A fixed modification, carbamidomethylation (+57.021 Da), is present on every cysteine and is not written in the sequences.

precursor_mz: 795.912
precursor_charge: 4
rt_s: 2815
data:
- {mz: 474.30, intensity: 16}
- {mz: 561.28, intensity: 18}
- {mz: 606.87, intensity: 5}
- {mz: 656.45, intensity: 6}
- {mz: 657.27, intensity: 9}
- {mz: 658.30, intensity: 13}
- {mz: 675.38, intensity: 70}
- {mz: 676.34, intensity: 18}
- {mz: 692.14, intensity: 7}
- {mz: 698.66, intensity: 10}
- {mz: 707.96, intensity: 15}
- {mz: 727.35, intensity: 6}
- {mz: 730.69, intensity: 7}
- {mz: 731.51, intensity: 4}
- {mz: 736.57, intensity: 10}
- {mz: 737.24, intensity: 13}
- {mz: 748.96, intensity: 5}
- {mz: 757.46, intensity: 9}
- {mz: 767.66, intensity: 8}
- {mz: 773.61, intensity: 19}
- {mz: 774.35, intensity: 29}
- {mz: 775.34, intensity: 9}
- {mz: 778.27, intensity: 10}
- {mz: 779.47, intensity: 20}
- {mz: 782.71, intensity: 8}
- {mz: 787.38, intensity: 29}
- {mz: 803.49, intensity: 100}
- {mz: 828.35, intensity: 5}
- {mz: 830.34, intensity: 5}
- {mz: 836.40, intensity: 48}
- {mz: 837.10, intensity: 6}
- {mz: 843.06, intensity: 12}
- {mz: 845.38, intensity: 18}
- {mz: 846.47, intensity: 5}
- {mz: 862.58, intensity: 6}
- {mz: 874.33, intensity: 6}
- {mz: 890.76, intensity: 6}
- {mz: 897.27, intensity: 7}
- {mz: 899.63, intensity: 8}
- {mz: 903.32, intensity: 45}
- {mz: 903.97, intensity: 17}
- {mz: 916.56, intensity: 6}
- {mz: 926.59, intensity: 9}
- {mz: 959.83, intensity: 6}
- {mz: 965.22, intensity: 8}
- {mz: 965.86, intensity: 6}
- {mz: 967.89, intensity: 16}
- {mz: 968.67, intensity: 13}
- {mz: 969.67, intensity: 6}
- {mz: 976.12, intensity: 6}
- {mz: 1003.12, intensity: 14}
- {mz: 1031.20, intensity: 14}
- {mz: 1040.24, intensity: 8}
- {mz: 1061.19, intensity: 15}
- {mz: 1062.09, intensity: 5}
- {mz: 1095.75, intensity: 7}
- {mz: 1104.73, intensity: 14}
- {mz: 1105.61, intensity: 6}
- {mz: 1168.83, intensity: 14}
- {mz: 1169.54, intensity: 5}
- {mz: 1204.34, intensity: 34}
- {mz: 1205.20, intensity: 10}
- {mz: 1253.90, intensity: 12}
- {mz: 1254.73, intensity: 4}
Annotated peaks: {"474.30": "y4", "561.28": "y5", "675.38": "y6", "774.35": "y7", "845.38": "y8", "748.96": "y13^2", "862.58": "y15^2", "926.59": "y16^2", "976.12": "y17^2", "843.06": "b17^2", "899.63": "b18^2", "967.89": "b19^2", "1104.73": "b21^2", "1168.83": "b22^2", "1204.34": "b23^2", "803.49": "b23^3", "1253.90": "b24^2", "836.40": "b24^3", "903.32": "b26^3", "1003.12": "b29^3", "657.27": "y6-H2O", "658.30": "y6-NH3", "1061.19": "b20^2 or y19-H2O^2", "676.34": "y6+i", "775.34": "y7+i", "846.47": "y8+i"}
Proposed peptide: ASVYAAHTLAGTSVQNILHWSQAVNSGELR
How sure: 99%
Next best: none in contention
PTMs: none | Molecular formula: C139H218N42O44 | Calculated mass: 3179.6112 Da | Share of listed intensity explained: 62% | Measured neutral mass: 3179.619 Da | Stretches of unproven order: A1-S13, N16-I17, W20-S21, G27-L29

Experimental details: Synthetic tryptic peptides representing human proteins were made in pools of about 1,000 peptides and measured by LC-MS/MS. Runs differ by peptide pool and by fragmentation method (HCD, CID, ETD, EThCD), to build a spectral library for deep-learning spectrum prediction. Sample conditions: run type: standard; material: synthetic tryptic peptide pool. Acquisition details: instrument Orbitrap Fusion ETD, fragmentation CID. Low-resolution MS/MS; allow 0.5 m/z on fragment masses. The sample consists of synthetic peptides.